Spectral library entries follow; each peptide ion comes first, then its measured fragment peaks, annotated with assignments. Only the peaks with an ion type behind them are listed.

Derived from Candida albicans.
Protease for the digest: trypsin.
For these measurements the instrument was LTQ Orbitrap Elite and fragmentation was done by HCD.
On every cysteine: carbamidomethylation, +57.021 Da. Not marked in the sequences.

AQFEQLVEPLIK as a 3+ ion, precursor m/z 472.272
mz 811.531 abund 5 [y7]
mz 698.447 abund 18 [y6]
mz 604.275 abund 7 [b5]
mz 599.377 abund 15 [y5]
mz 581.370 abund 20 [y5-H2O]
mz 476.216 abund 13 [b4]
mz 470.336 abund 53 [y4]
mz 439.260 abund 6 [int LVEP]
mz 405.178 abund 16 [int QFE]
mz 373.283 abund 7 [y3]
mz 347.173 abund 14 [b3]
mz 340.188 abund 5 [int EPL]
mz 326.173 abund 6 [int VEP]
mz 324.229 abund 9 [int PLI]
mz 277.120 abund 17 [int FE]
mz 260.199 abund 36 [y2]
mz 258.108 abund 7 [int EQ]
mz 249.124 abund 13 [int FE-CO]
mz 242.188 abund 5 [y2-H2O]
mz 240.099 abund 7 [int EQ-H2O]
mz 229.120 abund 10 [int VE]
mz 227.177 abund 5 [int LI]
mz 213.161 abund 6 [int LV]
mz 211.145 abund 36 [int PL]
mz 201.125 abund 11 [int VE-CO]
mz 200.104 abund 45 [b2]
mz 199.182 abund 20 [int LI-CO]
mz 185.166 abund 8 [int LV-CO]
mz 183.150 abund 20 [int PL-CO]
mz 183.077 abund 14 [b2-NH3]
mz 147.114 abund 35 [y1]
mz 130.087 abund 17 [y1-NH3]
mz 129.103 abund 27 [y1-H2O]
mz 120.082 abund 100 [immonium F]
mz 102.056 abund 17 [immonium E]
mz 101.072 abund 20 [immonium Q]
Confidence: 99%